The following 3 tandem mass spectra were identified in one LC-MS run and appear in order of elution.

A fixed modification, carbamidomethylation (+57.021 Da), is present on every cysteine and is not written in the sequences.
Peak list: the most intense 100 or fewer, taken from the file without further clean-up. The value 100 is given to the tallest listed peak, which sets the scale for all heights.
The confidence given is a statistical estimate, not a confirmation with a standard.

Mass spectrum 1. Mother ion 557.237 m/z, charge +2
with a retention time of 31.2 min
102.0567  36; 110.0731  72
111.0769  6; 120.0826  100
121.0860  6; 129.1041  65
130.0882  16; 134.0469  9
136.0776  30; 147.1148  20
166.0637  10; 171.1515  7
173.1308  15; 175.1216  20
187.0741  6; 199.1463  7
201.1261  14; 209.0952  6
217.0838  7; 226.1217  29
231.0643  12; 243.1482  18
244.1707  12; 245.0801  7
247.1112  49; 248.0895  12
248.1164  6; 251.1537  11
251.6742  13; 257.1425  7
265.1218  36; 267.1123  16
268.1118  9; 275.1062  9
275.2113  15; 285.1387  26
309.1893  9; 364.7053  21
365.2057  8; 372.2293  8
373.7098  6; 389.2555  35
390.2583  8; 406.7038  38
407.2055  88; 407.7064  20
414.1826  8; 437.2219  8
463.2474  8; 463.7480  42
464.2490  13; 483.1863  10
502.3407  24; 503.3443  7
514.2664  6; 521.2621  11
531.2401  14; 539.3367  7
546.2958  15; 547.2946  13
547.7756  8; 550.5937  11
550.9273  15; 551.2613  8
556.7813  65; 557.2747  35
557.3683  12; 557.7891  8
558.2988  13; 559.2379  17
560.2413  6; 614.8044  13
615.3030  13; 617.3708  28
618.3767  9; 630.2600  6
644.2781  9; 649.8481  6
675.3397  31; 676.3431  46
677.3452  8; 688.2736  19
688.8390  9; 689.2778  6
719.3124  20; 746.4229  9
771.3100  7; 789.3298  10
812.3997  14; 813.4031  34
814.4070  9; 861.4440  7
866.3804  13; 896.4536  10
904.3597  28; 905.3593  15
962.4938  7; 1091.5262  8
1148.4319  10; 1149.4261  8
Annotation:
134.0469: y1 +D
248.0895: y2 +N
719.3124: b7
866.3804: b8 +F
231.0643: y2-17
644.2781: b6-18
120.0826: immonium F
121.0860: immonium F M+1
Leading candidate: KMTDAN(deam)GFND (prob. 85%)
Elemental formula: C45H68N12O19S | Protein match: Glycoside hydrolase family 1 protein (RAK27_00820, A0AAW9JNN0) | Measured neutral mass: 1112.459 Da | Residues the ladder does not order: K1-G7

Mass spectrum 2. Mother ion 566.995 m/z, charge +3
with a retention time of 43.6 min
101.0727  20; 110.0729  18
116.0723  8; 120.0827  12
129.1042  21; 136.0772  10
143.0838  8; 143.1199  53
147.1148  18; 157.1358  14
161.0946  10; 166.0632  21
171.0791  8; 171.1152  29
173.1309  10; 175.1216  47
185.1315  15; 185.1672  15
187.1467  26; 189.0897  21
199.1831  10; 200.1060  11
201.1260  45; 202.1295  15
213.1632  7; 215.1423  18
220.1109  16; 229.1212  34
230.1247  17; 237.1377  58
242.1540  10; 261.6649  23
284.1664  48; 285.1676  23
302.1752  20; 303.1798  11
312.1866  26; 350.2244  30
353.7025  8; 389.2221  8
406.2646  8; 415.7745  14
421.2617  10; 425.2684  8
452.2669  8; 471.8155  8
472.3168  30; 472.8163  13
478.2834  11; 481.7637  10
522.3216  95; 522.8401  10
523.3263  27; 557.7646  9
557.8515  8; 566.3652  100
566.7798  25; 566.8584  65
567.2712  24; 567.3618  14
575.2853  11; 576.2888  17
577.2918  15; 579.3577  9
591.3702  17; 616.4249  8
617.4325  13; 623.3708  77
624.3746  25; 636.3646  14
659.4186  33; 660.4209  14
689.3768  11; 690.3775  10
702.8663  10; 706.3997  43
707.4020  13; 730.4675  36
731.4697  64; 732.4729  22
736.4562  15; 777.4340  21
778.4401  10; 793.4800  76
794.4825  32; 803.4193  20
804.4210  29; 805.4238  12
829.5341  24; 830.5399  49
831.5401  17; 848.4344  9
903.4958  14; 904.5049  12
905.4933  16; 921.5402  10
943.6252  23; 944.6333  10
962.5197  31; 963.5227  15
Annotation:
175.1216: y1 +R
425.2684: y3 +IH
522.3216: y4 +P
261.6649: y4(2+)
623.3708: y5 +T
312.1866: y5(2+)
736.4562: y6 +I
793.4800: y7 +G
921.5402: y8 +Q
237.1377: b2 +VH
350.2244: b3 +L
421.2617: b4 +A
478.2834: b5 +G
591.3702: b6 +L
706.3997: b7 +D
353.7025: b7(2+)
777.4340: b8 +A
389.2221: b8(2+)
905.4933: b9 +Q
962.5197: b10 +G
481.7637: b10(2+)
452.2669: y8-18(2+)
242.1540: int(LAG)
101.0727: immonium Q
110.0729: immonium H
523.3263: y4 M+1
624.3746: y5 M+1
707.4020: b7 M+1
778.4401: b8 M+1
794.4825: y7 M+1
963.5227: b10 M+1
Leading candidate: VHLAGLDAQGITPIHR with an M+1 precursor (prob. 99%)
Elemental formula: C75H124N24O21 | Protein match: Ribonuclease HII (rnhB, A0AAW9JYY5) | Measured neutral mass: 1697.963 Da (M+1 peak) | Residues the ladder does not order: V1-H2, I14-H15

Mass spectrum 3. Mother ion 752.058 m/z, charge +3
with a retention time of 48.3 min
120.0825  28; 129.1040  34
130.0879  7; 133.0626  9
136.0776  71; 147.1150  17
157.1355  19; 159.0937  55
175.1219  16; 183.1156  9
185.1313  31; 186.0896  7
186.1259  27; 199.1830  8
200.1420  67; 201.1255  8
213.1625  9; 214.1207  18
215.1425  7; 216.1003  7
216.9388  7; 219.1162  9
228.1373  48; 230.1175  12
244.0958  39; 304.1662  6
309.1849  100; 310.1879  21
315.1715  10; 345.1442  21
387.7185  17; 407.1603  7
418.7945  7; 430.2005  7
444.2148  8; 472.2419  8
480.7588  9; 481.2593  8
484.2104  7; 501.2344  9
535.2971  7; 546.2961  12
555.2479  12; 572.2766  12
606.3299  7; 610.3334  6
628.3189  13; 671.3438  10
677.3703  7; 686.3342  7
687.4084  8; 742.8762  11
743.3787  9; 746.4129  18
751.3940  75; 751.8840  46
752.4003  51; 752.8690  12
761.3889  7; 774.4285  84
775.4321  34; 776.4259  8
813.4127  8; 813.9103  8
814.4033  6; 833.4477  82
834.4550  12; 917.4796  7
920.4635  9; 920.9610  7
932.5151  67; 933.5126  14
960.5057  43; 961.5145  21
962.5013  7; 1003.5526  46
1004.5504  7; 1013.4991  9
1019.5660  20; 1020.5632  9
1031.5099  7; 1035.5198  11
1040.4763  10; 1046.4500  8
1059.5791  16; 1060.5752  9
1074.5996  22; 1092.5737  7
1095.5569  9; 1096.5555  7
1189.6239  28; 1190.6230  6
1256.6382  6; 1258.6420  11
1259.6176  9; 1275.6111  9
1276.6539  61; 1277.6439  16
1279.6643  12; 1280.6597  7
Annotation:
147.1150: y1 +K
535.2971: y4 +EMK
606.3299: y5 +A
677.3703: y6 +A
774.4285: y7 +P
387.7185: y7(2+)
960.5057: y8 +W
480.7588: y8(2+)
1059.5791: y9 +V
1279.6643: y11 +GY
813.4127: y15(2+)
920.4635: y17(2+) +DV
185.1313: b2 +IA
1031.5099: b11
129.1040: y1-18
130.0879: y1-17
472.2419: y8-17(2+)
610.3334: b6-18
1013.4991: b11-18
157.1355: a2
216.1003: int(SAG)
345.1442: int(TQD)
444.2148: int(TQDV)
628.3189: int(PAAEMK)
136.0776: immonium Y
159.0937: immonium W
481.2593: y8(2+) M+1
775.4321: y7 M+1
813.9103: y15(2+) M+1
920.9610: y17(2+) M+1
961.5145: y8 M+1
1060.5752: y9 M+1
1280.6597: y11 M+1
Leading candidate: IATQDVTSSAGYVWPAAEMKK with an M+1 precursor (prob. 99%)
Elemental formula: C100H157N25O32S | Protein match: Phosphate/phosphite/phosphonate ABC transporter substrate-binding protein (RAK27_07230, A0AAW9JT57) | Measured neutral mass: 2253.152 Da (M+1 peak) | Residues the ladder does not order: I1-A2, T3-Q4, D5-V6, T7-A10, E18-K20

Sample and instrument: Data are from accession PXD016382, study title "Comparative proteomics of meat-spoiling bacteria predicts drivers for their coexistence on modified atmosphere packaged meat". Cells lysed in 8 M urea by bead beating, reduced (DTT), alkylated (chloroacetamide), trypsin digested, desalted; nanoLC C18 50 min gradient on Q Exactive HF-X, DDA, HCD, positive mode, label-free quantification. The sample: material: bacterial cells; medium: meat simulation medium; time: exponential growth phase. The protease used was trypsin. MS2 spectra: HCD, acquired on Q Exactive HF-X.